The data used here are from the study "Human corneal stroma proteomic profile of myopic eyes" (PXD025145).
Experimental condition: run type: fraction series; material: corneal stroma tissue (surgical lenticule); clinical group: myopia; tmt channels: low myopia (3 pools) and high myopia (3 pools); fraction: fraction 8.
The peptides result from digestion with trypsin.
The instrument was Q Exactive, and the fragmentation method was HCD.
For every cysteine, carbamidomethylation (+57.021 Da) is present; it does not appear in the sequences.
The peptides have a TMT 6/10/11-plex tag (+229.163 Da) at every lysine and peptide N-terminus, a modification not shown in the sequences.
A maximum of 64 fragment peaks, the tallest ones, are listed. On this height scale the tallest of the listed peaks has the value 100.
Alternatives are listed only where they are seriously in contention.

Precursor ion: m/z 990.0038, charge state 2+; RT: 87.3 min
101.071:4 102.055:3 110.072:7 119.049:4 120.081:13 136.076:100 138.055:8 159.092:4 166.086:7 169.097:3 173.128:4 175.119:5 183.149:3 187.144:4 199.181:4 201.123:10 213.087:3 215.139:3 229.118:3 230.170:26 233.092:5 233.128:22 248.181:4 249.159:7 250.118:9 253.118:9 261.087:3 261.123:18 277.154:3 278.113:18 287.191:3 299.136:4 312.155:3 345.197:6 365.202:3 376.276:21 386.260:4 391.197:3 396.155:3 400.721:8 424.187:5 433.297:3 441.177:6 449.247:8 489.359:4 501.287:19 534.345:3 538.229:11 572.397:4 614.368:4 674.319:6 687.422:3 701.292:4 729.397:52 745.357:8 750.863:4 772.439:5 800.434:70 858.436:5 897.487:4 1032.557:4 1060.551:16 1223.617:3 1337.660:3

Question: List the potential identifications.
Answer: GVDLDAPYYNYIISF 0.99

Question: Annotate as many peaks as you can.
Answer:
136.076 → imm Y
800.434 → b6
729.397 → b5
230.170 → tag ion
233.128 → int. PY-CO
501.287 → b3
278.113 → int. YN
261.123 → int. PY
1060.551 → b8
120.081 → imm F
538.229 → int. PYYN
201.123 → int. IS
253.118 → y2
250.118 → int. YN-CO
166.086 → y1
249.159 → int. YI-CO
441.177 → int. YYN
424.187 → int. PYY
772.439 → a6
614.368 → b4
1032.557 → a8
386.260 → b2
701.292 → int. PYYNY
173.128 → int. IS-CO
897.487 → b7
1337.660 → b10
287.191 → b1
277.154 → int. YI
169.097 → int. AP
391.197 → int. NYI
229.118 → int. DL
1223.617 → b9